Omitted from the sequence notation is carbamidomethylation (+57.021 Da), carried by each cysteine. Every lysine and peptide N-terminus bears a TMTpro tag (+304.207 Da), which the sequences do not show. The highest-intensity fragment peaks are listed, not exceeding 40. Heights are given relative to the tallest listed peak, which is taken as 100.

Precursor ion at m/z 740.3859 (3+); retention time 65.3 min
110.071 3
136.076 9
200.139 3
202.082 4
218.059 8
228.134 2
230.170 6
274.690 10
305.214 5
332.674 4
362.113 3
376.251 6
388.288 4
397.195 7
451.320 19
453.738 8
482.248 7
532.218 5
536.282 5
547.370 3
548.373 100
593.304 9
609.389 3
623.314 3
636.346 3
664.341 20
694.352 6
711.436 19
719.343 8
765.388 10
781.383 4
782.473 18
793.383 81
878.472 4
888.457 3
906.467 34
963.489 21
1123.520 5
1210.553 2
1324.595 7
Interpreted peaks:
| m/z | ion |
|---|---|
| 451.320 | y1 |
| 548.373 | y2 |
| 274.690 | y2(2+) |
| 711.436 | y3 |
| 782.473 | y4 |
| 376.251 | b1 |
| 536.282 | b2 |
| 593.304 | b3 |
| 664.341 | b4 |
| 793.383 | b5 |
| 906.467 | b6 |
| 963.489 | b7 |
| 1123.520 | b8 |
| 1210.553 | b9 |
| 1324.595 | b10 |
| 888.457 | b6-H2O |
| 636.346 | a4 |
| 765.388 | a5 |
| 878.472 | a6 |
| 200.139 | internal-NI-CO |
| 202.082 | internal-SN |
| 218.059 | internal-CG |
| 228.134 | internal-NI |
| 362.113 | internal-CSN |
| 136.076 | immonium Y |
| 305.214 | tag ion |
Leading candidate: ACGAEIGCSNIAYPK
Estimated confidence: 99%
Alternatives: none close
Elemental formula: C83[13C]14H157N21[15N]4O29S2
Theoretical neutral mass: 2218.1372 Da
Error: -0.6 ppm
Bond coverage: 14 of 14
Taxon: Mus musculus
Observed mass: 2218.136 Da
Stretches of unproven order: none

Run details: The study's record names Acyrthosiphon pisum and Mus musculus. Sample details: material: tissue membrane protein fraction (pooled TMT mix of six tissues); tmt channels: kidney, heart, brain, liver, brown adipose tissue, white adipose tissue (2 replicates each), tissue mixture; extract: SDC-ACE enriched de-palmitoylated peptides; method: TMTpro labelling, high pH RP fractionation, Orbitrap Exploris 480, HCD; fraction: high pH fraction 05. The enzyme used for digestion was trypsin. Spectra were acquired by HCD fragmentation.